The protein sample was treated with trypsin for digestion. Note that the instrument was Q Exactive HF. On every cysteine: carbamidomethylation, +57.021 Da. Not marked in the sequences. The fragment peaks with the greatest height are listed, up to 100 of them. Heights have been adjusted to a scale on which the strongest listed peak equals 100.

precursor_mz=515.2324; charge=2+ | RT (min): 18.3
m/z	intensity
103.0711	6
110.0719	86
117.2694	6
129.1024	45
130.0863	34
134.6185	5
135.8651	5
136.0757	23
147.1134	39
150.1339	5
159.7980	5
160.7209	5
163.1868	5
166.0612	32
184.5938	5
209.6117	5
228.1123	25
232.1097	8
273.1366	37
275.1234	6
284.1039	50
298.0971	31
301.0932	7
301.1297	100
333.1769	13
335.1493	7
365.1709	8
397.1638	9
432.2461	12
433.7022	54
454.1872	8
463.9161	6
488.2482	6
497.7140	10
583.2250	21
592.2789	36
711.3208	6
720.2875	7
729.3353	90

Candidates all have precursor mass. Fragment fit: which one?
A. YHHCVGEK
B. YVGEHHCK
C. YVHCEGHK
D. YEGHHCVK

The answer is A, YHHCVGEK.

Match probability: 99%
Ion assignments: b2 301.1297 | y6 729.3353 | immonium H 110.0719 | y7²⁺ 433.7022 | y1-H2O 129.1024 | y1 147.1134 | a2 273.1366 | y5 592.2789 | y1-NH3 130.0863 | internal-HC 298.0971 | immonium Y 136.0757 | y3 333.1769 | y4 432.2461 | internal-HCV 397.1638 | y6²⁺ 365.1709 | internal-HCVG 454.1872 | y6-H2O 711.3208 | internal-HH 275.1234